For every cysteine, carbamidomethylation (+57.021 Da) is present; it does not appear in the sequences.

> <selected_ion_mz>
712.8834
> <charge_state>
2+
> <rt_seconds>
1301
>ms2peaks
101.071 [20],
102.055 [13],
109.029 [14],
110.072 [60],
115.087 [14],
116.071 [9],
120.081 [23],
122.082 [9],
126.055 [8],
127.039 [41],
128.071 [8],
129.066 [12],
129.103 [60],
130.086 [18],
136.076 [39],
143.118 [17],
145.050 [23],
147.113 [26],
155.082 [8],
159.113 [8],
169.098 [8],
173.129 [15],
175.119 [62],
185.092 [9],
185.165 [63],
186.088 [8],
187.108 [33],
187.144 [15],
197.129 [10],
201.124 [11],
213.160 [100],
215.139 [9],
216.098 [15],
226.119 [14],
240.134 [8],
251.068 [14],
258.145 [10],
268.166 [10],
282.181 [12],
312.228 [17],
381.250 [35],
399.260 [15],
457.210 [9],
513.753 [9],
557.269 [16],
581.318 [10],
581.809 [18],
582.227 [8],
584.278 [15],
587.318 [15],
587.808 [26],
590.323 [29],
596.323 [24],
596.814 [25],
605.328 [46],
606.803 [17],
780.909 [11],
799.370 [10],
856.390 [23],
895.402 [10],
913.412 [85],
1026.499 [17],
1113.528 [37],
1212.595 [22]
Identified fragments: 147.113 -> y1, 584.278 -> y5, 799.370 -> y8, 856.390 -> y9, 913.412 -> y10, 457.210 -> y10++, 1026.499 -> y11, 513.753 -> y11++, 1113.528 -> y12, 557.269 -> y12++, 1212.595 -> y13, 606.803 -> y13++, 213.160 -> b2, 312.228 -> b3, 399.260 -> b4, 129.103 -> y1-H2O, 130.086 -> y1-NH3, 201.124 -> y2-NH3, 895.402 -> y10-H2O, 381.250 -> b4-H2O, 185.165 -> a2, 159.113 -> int VS-CO, 169.098 -> int VS-H2O, 186.088 -> int NA, 187.108 -> int VS, 216.098 -> int GSA, 240.134 -> int SIG-H2O, 258.145 -> int SIG, 110.072 -> H immonium
Match: IVVSIGGGSAHDNAK
Confidence in the match: very strong, 99%
Modifications: none
Monoisotopic mass: 1423.7419 Da
Precursor mass error: +7.2 ppm
Explained intensity: 54%
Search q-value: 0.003
Organism: Saccharomyces cerevisiae
Measured neutral mass: 1423.752 Da
Order not shown by the fragments: I1-V2, G8-A10, H11-A14

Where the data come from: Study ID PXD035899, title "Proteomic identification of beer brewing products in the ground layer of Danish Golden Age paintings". Palaeoproteomic analysis of the ground layer of canvas paintings from the Danish Golden Age, to identify the protein-based materials used. Samples from ten paintings were digested and measured by LC-MS/MS alongside laboratory blanks, and the data were also processed with a metabolomics workflow. Proteins were proteolysed with trypsin. The peptide ions were fragmented by HCD; the mass spectrometer was Q Exactive HF.